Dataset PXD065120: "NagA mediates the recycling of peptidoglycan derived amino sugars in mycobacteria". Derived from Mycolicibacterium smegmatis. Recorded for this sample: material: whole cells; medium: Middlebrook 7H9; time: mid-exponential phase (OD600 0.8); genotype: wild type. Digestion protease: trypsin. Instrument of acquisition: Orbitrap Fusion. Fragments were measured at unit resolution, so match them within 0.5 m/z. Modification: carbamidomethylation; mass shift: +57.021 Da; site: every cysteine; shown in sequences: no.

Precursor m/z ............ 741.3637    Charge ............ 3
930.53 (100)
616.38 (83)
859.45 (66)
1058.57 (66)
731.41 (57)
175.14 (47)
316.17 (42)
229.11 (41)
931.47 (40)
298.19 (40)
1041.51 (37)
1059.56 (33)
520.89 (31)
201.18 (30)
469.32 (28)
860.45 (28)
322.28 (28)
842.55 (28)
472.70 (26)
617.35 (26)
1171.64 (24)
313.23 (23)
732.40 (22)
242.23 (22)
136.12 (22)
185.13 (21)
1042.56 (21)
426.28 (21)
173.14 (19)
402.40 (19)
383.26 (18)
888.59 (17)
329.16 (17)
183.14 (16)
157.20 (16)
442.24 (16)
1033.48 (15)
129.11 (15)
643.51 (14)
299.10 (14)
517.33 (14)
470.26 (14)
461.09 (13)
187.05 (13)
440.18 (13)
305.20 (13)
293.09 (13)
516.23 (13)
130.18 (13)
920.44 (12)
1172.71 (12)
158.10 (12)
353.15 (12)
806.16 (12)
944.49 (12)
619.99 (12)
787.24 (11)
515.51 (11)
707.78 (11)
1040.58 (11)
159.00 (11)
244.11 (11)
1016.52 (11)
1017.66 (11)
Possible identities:
  IDSLYEGTTAIQAQDFFFR (almost certain, 99%)
Elemental formula: C102H148N24O32 | Theoretical neutral mass: 2221.0691 Da | Bond coverage: 11 of 18 | Protein: Broad-specificity linear acyl-CoA dehydrogenase FadE5 (fadE5, Q3L887) | Precursor neutral mass: 2221.069 Da
Peak labels:
imm. Y	136.12
y1-H2O	157.20
y1	175.14
a2	201.18
b2	229.11
b3-H2O	298.19
y2-NH3	305.20
b3	316.17
y2	322.28
y3	469.32
b10-H2O²⁺	517.33
y4	616.38
y4 isotope	617.35
y5	731.41
y5 isotope	732.40
y6	859.45
y6 isotope	860.45
y15-H2O²⁺	888.59
y7	930.53
y7 isotope	931.47
y8-H2O	1040.58
y8-NH3	1041.51
y8-NH3 isotope	1042.56
y8	1058.57
y8 isotope	1059.56
y9	1171.64
y9 isotope	1172.71